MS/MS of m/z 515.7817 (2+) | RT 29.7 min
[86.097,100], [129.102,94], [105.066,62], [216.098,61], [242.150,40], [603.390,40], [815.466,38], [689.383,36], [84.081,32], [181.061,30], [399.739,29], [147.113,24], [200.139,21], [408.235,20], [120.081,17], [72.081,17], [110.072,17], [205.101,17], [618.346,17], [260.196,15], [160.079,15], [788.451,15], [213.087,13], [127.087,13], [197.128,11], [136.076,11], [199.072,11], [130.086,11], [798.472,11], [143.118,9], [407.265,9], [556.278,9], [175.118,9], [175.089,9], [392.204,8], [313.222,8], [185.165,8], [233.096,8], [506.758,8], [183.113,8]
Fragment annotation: 147.113 (y1 +K); 260.196 (y2 +I); 407.265 (y3 +F); 603.390 (y5 +PV); 815.466 (y7 +PD); 408.235 (y7++); 216.098 (b2 +SQ); 129.102 (y1-H2O); 130.086 (y1-NH3); 199.072 (b2-NH3); 556.278 (int. PDPVF); 72.081 (imm. V); 84.081 (imm. K-NH3); 86.097 (imm. L/I); 120.081 (imm. F)
Call: SQPDPVFIK - very high
Modified residues: none; Elemental formula: C48H75N11O14; Monoisotopic mass: 1029.5495 Da; Intensity explained: 54%; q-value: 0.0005; From protein: Methanethiol oxidase (PSYICH_LOCUS6523, A0A9P0CSW1); Residues: 374-382; Species: Psylliodes chrysocephalus; Order not shown by the fragments: S1-Q2, P3-D4, P5-V6
Probable second peptide in the scan: AGLVAGDSVIK, charge 2, m/z 515.30; its peaks: 242.150 (b3); 618.346 (y6); 689.383 (y7); 788.451 (y8)

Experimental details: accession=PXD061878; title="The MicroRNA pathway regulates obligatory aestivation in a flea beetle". Sample source (organism): Psylliodes chrysocephalus. The digesting enzyme was trypsin. The instrument in this experiment was Q Exactive; ions were fragmented by HCD.